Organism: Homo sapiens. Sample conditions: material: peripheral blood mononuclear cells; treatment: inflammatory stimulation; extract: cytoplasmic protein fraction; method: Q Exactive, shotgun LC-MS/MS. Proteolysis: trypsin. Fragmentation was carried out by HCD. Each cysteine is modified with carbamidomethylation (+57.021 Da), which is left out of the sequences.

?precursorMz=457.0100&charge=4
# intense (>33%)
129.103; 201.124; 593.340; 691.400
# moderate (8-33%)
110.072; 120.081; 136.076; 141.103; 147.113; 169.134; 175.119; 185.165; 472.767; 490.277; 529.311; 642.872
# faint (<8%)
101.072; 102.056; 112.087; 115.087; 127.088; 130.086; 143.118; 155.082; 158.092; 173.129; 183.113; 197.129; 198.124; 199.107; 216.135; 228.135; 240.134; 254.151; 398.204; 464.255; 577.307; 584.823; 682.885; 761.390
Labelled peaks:
m/z 102.06: imm E
m/z 112.09: imm R-17
m/z 158.09: y1-17
m/z 175.12: y1
m/z 201.12: a2
m/z 228.14: int VGA
m/z 254.15: int PVG
m/z 464.26: y7-17(2+)
m/z 472.77: y7(2+)
m/z 529.31: y8(2+)
m/z 584.82: y10-17(2+)
m/z 593.34: y10(2+)
m/z 642.87: y11(2+)
m/z 682.89: y12-17(2+)
m/z 691.40: y12(2+)
Leading candidate: DLSKPVGALNKERLER
Reliability: fairly confident, 90%
Elemental formula: C78H137N25O25
Theoretical neutral mass: 1824.0217 Da
Matched intensity: 42%
Backbone bonds with an ion: 6 of 15
Organism: Homo sapiens
Residues the ladder does not order: D1-K4, G7-A8, N10-E15